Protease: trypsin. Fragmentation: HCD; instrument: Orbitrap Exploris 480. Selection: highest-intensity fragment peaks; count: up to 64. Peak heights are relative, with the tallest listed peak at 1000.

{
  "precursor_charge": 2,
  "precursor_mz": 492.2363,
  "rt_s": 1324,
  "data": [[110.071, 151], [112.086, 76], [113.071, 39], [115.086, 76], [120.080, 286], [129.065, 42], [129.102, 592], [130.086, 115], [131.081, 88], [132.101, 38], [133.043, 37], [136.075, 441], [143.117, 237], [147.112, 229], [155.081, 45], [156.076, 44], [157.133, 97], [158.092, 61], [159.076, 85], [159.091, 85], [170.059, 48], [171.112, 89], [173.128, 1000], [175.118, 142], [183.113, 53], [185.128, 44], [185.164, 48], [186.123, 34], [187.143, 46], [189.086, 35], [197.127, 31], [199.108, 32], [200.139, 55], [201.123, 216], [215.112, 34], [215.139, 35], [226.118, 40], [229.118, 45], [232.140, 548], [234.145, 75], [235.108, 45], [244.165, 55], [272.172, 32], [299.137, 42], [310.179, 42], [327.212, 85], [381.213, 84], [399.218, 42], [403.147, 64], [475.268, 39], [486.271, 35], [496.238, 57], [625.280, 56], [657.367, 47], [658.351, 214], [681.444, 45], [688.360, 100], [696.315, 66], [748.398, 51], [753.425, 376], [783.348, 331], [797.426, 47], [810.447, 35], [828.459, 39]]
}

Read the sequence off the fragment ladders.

Converting the precursor at m/z 492.2363 (2+) to neutral mass gives 982.458 Da.

y ladder (C-terminus first), start = water + proton (19.018):
y1 147.112: +128.094 = K
y2 234.145: +87.033 = S
y3 381.213: +147.068 = F
y4 496.238: +115.025 = D
y5 625.280: +129.042 = E
y6 696.315: +71.035 = A
y7 783.348: +87.033 = S
MH+ exceeds the last y ion by 200.12, corresponding to a gap that fits L/I + S, or T + V (order open)

Putting the steps together: {200.12}SAEDFSK. This is not a full sequence.

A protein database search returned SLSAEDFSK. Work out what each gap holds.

The gap of 200.12 is SL, calculated 200.116.
Its calculated mass is 982.461 Da, and the precursor gives 982.458.

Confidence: 0.99
Ions assigned:
- 120.080: Imm-F
- 129.102: y1-H2O
- 130.086: y1-NH3
- 147.112: y1
- 173.128: a2
- 183.113: b2-H2O
- 201.123: b2
- 234.145: y2
- 381.213: y3
- 403.147: int(SAED)
- 496.238: y4
- 625.280: y5
- 696.315: y6
- 783.348: y7